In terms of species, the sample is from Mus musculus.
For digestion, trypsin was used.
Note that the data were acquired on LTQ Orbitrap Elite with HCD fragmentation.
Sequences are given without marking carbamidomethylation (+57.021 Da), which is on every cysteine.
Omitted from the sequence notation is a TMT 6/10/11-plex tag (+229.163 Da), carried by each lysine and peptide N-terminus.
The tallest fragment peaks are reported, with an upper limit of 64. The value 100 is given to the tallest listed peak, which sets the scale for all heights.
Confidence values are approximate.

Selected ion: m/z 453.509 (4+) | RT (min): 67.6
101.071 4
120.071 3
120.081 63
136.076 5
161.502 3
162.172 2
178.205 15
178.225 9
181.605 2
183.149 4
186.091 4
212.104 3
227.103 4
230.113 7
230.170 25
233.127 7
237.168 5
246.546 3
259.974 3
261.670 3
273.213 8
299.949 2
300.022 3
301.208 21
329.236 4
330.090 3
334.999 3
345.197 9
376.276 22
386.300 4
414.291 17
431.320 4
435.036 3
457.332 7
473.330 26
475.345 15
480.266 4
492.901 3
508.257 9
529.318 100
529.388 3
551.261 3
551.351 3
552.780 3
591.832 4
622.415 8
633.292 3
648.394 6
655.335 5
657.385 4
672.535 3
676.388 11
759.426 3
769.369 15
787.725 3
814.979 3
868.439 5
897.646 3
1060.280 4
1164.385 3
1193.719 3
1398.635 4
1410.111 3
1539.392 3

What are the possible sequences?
{"DYFNVPYPLPK": "99%"}

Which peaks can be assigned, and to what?
120.08  imm F
136.08  imm Y
230.17  cleaved tag
237.17  y(2)^2
345.20  b(1)
376.28  y(1)
473.33  y(2)
480.27  a(2)
508.26  b(2)
655.34  b(3)
769.37  b(4)
868.44  b(5)

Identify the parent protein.
Puromycin-sensitive aminopeptidase (Npepps, Q11011), residues 295 to 305.

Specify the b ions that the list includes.
b1, b2, b3, b4 and b5.

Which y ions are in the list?
y1 and y2.